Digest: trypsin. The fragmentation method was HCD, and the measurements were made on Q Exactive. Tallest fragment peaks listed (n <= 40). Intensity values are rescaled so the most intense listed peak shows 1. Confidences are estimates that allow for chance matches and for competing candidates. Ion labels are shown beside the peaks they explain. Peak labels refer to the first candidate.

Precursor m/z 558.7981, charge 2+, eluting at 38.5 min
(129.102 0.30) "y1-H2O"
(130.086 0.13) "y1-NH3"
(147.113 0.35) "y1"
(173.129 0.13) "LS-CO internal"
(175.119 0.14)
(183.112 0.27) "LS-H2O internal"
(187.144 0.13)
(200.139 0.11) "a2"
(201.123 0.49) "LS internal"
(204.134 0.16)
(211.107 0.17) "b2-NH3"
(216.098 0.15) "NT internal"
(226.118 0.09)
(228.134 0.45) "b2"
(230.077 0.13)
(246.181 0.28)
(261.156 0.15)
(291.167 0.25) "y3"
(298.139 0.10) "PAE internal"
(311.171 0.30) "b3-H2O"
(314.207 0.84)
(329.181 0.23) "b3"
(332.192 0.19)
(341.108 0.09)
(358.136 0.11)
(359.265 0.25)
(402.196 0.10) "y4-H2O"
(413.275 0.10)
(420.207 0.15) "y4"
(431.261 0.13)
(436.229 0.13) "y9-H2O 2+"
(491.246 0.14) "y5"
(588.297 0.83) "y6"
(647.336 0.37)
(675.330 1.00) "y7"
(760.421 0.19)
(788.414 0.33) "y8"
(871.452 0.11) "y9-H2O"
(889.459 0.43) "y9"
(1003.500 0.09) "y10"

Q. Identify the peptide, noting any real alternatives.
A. LNTLSPAEGSK 0.99
Likely interfering peptide: DNQLSEVANK (2+), giving b2 230.077, y2 261.156, y3 332.192, b3 358.136, y4 431.261, y6 647.336, y7 760.421